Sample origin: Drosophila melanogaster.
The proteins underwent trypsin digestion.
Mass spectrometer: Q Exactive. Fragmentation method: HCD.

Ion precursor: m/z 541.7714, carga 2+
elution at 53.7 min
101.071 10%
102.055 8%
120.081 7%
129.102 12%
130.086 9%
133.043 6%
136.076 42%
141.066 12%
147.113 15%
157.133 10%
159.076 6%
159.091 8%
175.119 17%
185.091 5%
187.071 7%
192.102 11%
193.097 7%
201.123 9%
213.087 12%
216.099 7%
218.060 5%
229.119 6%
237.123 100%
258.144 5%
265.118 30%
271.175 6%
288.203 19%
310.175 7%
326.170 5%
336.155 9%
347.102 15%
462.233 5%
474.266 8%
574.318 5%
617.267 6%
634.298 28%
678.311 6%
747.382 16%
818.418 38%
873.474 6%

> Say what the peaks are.
m/z 102.06: imm. E
m/z 133.04: imm. C(cam)
m/z 136.08: imm. Y
m/z 159.08: int. GE-CO
m/z 175.12: y1+
m/z 187.07: int. GE
m/z 218.06: int. C[Carbamidomethyl]G
m/z 237.12: a2+
m/z 265.12: b2+
m/z 271.18: y2-NH3+
m/z 288.20: y2+
m/z 336.16: b3+
m/z 347.10: int. C[Carbamidomethyl]GE
m/z 474.27: y4+
m/z 617.27: y5-NH3+
m/z 634.30: y5+
m/z 747.38: y6+
m/z 818.42: y7+

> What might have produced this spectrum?
TYAIC[Carbamidomethyl]GEIR, probability 0.90

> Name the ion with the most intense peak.
Identity of m/z 237.123: a2+ - the first 2 residues (TY), charge 1+, minus CO.

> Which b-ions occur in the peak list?
b2 and b3.